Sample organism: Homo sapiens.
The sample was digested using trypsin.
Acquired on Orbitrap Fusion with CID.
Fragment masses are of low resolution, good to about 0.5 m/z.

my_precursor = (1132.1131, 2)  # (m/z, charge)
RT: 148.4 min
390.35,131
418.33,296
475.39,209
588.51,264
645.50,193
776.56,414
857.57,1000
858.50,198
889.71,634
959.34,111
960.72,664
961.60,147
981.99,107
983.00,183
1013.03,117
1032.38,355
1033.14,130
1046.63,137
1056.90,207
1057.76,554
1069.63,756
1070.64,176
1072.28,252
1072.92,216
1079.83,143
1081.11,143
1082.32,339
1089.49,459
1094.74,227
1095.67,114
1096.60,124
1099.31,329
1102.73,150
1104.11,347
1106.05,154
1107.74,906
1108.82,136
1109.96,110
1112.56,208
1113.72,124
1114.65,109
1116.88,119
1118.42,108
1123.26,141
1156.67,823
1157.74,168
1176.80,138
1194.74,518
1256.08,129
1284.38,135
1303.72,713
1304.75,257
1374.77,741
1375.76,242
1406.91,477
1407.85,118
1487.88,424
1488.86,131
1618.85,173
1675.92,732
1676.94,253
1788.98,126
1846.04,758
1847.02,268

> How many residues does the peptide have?
18 residues in total.

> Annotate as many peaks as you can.
y7 at 857.57; y9 at 1069.63; y10 at 1156.67; y11 at 1303.72; y12 at 1374.77; y13 at 1487.88; y14 at 1618.85; y15 at 1675.92; y16 at 1788.98; y17 at 1846.04; b1 at 418.33; b2 at 475.39; b3 at 588.51; b4 at 645.50; b5 at 776.56; b6 at 889.71; b7 at 960.72; b8 at 1107.74; b9 at 1194.74; b11 at 1406.91; b9-H2O at 1176.80; a1 at 390.35; a8 at 1079.83; precursor-H2O²⁺ at 1123.26; y7 13C at 858.50; b7 13C at 961.60; y9 13C at 1070.64; b8 13C at 1108.82; y10 13C at 1157.74; y11 13C at 1304.75; y12 13C at 1375.76; b11 13C at 1407.85; y13 13C at 1488.86; y15 13C at 1676.94; y17 13C at 1847.02

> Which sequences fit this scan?
[TMTpro]-IGIGMLAFSPDSYFLATR, near certain